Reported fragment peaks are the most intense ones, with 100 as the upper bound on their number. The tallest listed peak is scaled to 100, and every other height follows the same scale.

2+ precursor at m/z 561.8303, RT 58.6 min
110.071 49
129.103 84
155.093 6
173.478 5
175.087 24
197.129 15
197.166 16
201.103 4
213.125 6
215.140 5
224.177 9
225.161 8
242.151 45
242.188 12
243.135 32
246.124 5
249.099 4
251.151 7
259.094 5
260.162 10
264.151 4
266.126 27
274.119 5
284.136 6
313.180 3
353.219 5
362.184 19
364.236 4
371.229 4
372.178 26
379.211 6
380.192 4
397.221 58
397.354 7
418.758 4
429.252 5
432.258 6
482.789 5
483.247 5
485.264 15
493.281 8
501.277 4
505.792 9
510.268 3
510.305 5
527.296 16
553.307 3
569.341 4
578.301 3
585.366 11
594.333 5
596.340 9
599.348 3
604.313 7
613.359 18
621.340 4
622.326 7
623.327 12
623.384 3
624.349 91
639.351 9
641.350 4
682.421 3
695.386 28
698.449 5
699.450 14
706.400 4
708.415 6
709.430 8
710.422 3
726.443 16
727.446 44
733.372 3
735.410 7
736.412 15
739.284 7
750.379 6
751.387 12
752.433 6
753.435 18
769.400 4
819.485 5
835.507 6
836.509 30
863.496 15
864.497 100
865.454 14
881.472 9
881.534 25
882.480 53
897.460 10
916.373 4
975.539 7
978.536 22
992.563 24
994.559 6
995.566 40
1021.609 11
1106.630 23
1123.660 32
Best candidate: KLEEIIHQI
Estimated confidence: 99%
Alternatives: nothing close
Bonds covered: 7 of 8
Species: Homo sapiens
Residues the ladder does not order: Q8-I9
Labelled peaks:
110.071	imm H
224.177	b2-H2O
225.161	b2-NH3
242.151	y2-H2O
242.188	b2
243.135	y2-NH3
260.162	y2
353.219	b3-H2O
364.236	internal-IIH
371.229	b3
372.178	internal-LEE
379.211	y3-H2O
380.192	y3-NH3
397.221	y3
432.258	b7++
483.247	b4-NH3
485.264	internal-LEEI
493.281	y4-NH3
510.305	y4
585.366	a5
613.359	b5
623.384	y5
698.449	a6
726.443	b6
735.410	y6-NH3
752.433	y6
835.507	a7
863.496	b7
881.472	y7
994.559	y8

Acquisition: Origin (species): Homo sapiens. Sample conditions: run type: fraction series; strain: SK-N-MC expressing HLA-A*02:01; material: cells; health: Ewing sarcoma; treatment: untreated; extract: HLA class I peptides (bb7.2 immunoprecipitation); fraction: 1. The samples were not digested with a protease. Mass spectrometer used: Orbitrap Fusion.